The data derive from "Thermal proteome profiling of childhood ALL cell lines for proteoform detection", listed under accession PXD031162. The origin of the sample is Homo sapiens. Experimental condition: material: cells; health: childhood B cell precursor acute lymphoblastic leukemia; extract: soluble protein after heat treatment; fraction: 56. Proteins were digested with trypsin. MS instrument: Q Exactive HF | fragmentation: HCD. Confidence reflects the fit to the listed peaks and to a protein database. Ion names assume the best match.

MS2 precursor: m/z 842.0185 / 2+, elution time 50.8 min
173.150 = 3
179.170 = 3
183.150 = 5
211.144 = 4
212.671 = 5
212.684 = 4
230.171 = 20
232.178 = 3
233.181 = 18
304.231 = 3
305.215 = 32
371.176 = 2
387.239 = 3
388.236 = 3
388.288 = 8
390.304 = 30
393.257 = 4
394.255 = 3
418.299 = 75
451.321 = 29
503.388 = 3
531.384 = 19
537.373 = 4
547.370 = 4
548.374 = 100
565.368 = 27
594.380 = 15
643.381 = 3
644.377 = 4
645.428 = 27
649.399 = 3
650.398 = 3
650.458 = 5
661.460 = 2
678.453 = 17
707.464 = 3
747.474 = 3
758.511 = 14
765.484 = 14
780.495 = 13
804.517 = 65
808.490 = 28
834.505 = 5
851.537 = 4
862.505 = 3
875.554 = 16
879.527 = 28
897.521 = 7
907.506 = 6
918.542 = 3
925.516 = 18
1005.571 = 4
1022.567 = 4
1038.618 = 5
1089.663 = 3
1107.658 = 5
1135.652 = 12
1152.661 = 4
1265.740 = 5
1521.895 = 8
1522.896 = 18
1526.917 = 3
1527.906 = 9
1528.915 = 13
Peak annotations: int. PI-CO 183.150, int. PI 211.144, cleaved tag 305.215, int. C(cam)PI 371.176, a_1 390.304, b_1 418.299, y_1 451.321, a_2 537.373, y_2 548.374, b_2 565.368, a_3 650.458, y_3 661.460, b_3 678.453, b_4-H2O 747.474, y_4 758.511, b_4 765.484, a_5 897.521, b_5-H2O 907.506, y_5 918.542, b_5 925.516, y_6 1005.571, b_6 1022.567, a_7 1107.658, b_7 1135.652
Match: (tmtpro)-LFLSC(cam)PIPK(tmtpro)
Certainty: 0.90
Could also be: none
Modified residues: a TMTpro tag on the N-terminus, carbamidomethylation on C5 and a TMTpro tag on K9 | Theoretical neutral mass: 1682.0086 Da | Mass error: +8.2 ppm | Intensity explained: 52% | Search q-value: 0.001 | Cleavage: one end was not made by the enzyme | Order not fixed by the main ion series: none